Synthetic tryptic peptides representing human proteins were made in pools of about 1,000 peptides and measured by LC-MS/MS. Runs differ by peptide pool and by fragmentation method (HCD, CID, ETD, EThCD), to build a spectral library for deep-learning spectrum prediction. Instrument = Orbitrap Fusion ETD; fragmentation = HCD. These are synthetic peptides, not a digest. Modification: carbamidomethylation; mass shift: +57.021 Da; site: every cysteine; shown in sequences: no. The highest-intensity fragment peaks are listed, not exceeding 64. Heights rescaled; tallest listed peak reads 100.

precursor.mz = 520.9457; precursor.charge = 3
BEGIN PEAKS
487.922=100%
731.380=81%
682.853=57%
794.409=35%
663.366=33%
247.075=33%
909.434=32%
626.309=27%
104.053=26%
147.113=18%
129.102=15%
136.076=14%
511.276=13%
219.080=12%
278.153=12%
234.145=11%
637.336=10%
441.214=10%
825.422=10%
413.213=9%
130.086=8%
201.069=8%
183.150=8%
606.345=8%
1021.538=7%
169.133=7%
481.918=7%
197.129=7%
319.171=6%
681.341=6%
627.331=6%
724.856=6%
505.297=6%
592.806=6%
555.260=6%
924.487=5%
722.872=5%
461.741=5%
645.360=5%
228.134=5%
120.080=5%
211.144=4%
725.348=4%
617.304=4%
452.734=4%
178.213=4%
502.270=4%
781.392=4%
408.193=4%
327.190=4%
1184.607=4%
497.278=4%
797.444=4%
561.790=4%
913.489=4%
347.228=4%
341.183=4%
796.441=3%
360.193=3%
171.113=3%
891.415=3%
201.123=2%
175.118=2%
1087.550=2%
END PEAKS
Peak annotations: Imm-M = 104.053, y_1-H2O = 129.102, y_1-NH3 = 130.086, Imm-Y = 136.076, y_1 = 147.113, a_2 = 169.133, internal-PL-CO = 183.150, b_2 = 197.129, internal-PL = 211.144, y_2 = 278.153, y_5^2 = 319.171, internal-GSPV = 341.183, internal-PVY = 360.193, y_3 = 441.214, y_13^3 = 487.922, b_10-H2O^2 = 502.270, b_10^2 = 511.276, y_10^2 = 561.790, y_11-H2O^2 = 617.304, y_11^2 = 626.309, y_5 = 637.336, y_12^2 = 682.853, y_13-NH3^2 = 722.872, y_13^2 = 731.380, y_7 = 781.392, b_9 = 924.487, b_10 = 1021.538
Matches: {"VPLERNAGSPVYMK": "99%"}
Modifications: none
Calculated mass: 1559.8130 Da
Precursor mass error: +1.5 ppm
Share of listed intensity explained: 60%
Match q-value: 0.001
Neutral mass: 1559.815 Da
Order not fixed by the main ion series: R5-A7, G8-S9